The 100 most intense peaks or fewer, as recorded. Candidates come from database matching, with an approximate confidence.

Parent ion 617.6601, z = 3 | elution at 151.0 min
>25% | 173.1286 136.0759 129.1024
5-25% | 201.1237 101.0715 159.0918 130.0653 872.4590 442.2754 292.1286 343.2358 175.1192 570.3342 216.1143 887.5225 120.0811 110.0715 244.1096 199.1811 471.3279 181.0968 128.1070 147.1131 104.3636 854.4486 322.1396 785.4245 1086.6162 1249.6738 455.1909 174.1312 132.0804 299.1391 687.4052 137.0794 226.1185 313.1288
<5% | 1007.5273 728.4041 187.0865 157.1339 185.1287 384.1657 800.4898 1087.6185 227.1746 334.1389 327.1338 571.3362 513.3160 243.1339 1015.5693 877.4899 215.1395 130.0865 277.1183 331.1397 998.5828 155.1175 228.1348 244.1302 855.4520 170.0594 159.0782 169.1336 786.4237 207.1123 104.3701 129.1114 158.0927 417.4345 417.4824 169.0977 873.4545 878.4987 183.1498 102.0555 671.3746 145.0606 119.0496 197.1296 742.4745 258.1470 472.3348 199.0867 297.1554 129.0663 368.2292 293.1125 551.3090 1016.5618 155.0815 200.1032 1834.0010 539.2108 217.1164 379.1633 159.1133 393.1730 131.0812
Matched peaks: y1 +K (147.1131), y3 +PV (343.2358), y4 +K (471.3279), y6 +TD (687.4052), y7 +L (800.4898), y8 +S (887.5225), y10 +AQ (1086.6162), y11 +Y (1249.6738), b2 +TV (201.1237), b3 +G (258.1470), y1-H2O (129.1024), y1-NH3 (130.0865), a2 (173.1286), int GWS-H2O (313.1288), int SAY (322.1396), int GWS (331.1397), immonium Q (101.0715), immonium Y (136.0759), immonium W (159.0918), immonium Y iso1 (137.0794), a2 iso1 (174.1312), y4 iso1 (472.3348), y10 iso1 (1087.6185)
Putative peptide: TVGWSAYAQSLTDKPVK (very strong)
Modifications: none
Elemental formula: C84H131N21O26
Calculated monoisotopic mass: 1849.9574 Da
Precursor error: +0.6 ppm
Backbone bonds with an ion: 10 of 16
Species: Bordetella bronchiseptica
Specificity: one end was not made by the enzyme

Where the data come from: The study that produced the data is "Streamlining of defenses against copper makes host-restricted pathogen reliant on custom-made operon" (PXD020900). Origin (species): Bordetella bronchiseptica. The study examines how Bordetella species cope with copper excess. Bacteria grown in Stainer-Scholte medium with or without 2 mM CuSO4 were analysed by shotgun proteomics of soluble and insoluble fractions to find copper-induced proteins. The protein sample was treated with trypsin for digestion. The mass spectrometer was Q Exactive.